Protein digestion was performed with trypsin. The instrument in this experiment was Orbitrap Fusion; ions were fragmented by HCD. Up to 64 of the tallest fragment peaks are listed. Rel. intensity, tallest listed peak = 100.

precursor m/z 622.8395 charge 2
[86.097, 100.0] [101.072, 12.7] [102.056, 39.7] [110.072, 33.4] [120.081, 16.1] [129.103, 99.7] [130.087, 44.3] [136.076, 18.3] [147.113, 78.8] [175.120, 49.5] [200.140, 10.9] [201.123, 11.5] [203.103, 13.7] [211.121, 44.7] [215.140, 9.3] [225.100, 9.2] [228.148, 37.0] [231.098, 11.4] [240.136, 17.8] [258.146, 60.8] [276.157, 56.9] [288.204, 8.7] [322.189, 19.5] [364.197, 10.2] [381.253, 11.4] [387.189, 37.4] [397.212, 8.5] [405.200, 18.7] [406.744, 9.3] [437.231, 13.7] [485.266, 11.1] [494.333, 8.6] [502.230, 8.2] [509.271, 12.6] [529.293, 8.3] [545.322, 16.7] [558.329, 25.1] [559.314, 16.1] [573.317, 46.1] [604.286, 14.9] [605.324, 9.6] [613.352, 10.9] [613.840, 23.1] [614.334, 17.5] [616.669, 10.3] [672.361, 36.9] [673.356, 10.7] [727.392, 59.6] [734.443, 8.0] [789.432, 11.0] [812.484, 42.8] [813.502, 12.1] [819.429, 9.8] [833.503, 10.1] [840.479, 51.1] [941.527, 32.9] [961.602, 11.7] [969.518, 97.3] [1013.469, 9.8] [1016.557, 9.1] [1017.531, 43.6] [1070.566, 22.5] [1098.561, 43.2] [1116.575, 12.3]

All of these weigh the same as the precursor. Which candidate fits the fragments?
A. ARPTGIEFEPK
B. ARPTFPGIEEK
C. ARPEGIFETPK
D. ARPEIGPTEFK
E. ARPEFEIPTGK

Best fit: B

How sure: 0.99
Ions assigned: immonium L/I 86.097; immonium E 102.056; immonium F 120.081; y1-H2O 129.103; y1-NH3 130.087; y1 147.113; b2-NH3 211.121; b2 228.148; y2-H2O 258.146; y2 276.157; b7++ 364.197; y3-H2O 387.189; int. PGIE 397.212; y3 405.200; b9++ 485.266; y9++ 509.271; a5 545.322; b5 573.317; precursor-H2O++ 613.840; y6 672.361; b7 727.392; a8 812.484; y7 819.429; b8 840.479; a9 941.527; b9 969.518; y9 1017.531; a10 1070.566; b10 1098.561